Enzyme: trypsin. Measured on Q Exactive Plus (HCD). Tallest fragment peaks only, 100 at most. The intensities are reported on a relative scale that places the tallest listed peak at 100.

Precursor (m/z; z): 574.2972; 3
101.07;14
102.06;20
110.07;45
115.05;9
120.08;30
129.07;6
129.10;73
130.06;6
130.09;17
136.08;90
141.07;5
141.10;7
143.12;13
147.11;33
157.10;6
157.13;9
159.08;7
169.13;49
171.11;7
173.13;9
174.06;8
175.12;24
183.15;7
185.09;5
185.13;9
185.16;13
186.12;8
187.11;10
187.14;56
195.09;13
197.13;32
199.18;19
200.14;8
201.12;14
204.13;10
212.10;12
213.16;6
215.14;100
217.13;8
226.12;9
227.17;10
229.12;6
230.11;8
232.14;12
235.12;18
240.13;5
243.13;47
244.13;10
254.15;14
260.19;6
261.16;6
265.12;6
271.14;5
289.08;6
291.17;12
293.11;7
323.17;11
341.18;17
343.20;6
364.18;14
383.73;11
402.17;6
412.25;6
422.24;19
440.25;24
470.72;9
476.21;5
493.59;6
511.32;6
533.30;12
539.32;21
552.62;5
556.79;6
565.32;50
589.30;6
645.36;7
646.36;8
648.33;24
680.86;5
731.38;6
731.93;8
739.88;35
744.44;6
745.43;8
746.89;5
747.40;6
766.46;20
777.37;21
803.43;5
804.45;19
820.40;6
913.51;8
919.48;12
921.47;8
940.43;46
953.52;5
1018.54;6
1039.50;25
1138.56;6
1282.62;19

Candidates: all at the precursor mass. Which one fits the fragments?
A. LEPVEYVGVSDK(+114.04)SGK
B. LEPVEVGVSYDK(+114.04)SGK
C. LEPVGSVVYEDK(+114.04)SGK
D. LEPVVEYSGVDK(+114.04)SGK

C, which is LEPVGSVVYEDK(+114.04)SGK. Ion types: b and y; matched: 8 for A, 8 for B, 12 for C and 9 for D.

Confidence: firm
Ion assignments:
ion	m/z
y1	147.11
y2	204.13
y3	291.17
y4	533.30
y5	648.33
y6	777.37
y7	940.43
y7^2	470.72
y8	1039.50
y11	1282.62
y13^2	739.88
y13^3	493.59
b2	243.13
y1-H2O	129.10
y1-NH3	130.09
y2-H2O	186.12
y2-NH3	187.11
a2	215.14
int. VGS-H2O	226.12
int. VGS	244.13
int. PVG	254.15
int. PVGS	341.18
int. VGSV	343.20
int. PVGSV	440.25
int. PVGSVV	539.32
imm E	102.06
imm Y	136.08